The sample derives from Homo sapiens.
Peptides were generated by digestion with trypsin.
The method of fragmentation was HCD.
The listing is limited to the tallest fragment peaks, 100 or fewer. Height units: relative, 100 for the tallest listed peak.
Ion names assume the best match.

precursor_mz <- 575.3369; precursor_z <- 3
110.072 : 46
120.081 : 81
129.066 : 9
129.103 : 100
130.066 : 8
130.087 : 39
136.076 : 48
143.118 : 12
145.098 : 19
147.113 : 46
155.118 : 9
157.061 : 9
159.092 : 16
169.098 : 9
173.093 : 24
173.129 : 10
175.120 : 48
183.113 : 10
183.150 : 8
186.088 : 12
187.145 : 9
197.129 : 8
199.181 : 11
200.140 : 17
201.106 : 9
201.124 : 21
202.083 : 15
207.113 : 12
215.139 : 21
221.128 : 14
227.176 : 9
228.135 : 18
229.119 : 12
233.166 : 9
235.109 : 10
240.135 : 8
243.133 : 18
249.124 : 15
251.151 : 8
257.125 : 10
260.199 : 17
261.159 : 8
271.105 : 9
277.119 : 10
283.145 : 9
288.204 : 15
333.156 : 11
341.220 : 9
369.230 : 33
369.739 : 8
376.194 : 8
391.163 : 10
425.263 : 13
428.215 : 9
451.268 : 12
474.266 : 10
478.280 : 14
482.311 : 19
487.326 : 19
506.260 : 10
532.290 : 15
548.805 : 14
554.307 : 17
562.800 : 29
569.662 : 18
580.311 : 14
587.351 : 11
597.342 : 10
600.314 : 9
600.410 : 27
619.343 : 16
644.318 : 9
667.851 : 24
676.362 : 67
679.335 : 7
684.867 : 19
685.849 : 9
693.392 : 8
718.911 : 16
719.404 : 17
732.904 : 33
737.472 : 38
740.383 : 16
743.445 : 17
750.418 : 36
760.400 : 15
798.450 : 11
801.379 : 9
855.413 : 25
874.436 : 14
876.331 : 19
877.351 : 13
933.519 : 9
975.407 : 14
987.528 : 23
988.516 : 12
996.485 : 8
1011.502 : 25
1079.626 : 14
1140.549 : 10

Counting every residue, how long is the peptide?
15 residues.

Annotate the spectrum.
147.113 is y1 +K | 260.199 is y2 +L | 187.145 is y3^2 +L | 487.326 is y4 +N | 600.410 is y5 +I | 737.472 is y6 +H | 1079.626 is y9 +DNL | 798.450 is y14^2 | 200.140 is b2 +KA | 532.290 is b5 +GQF | 760.400 is b7 +LD | 987.528 is b9 +NL | 562.800 is b10^2 +H | 619.343 is b11^2 +I | 676.362 is b12^2 +N | 732.904 is b13^2 +L | 129.103 is y1-H2O | 130.087 is y1-NH3 | 183.113 is b2-NH3 | 240.135 is b3-NH3 | 667.851 is b12-NH3^2 | 569.662 is p-NH3^3 | 257.125 is internal AGQ | 333.156 is internal GQF | 341.220 is internal INL | 478.280 is internal NLHI | 110.072 is imm H | 120.081 is imm F

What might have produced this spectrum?
KAGQFLDNLHINLLK (secure)

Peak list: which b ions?
b2, b5, b7, b9, b10, b11, b12 and b13.

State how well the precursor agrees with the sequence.
Calc. m/z 575.3333, error +6.2 ppm.

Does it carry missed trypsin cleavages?
Missed cleavages: 1; C-terminal to K1.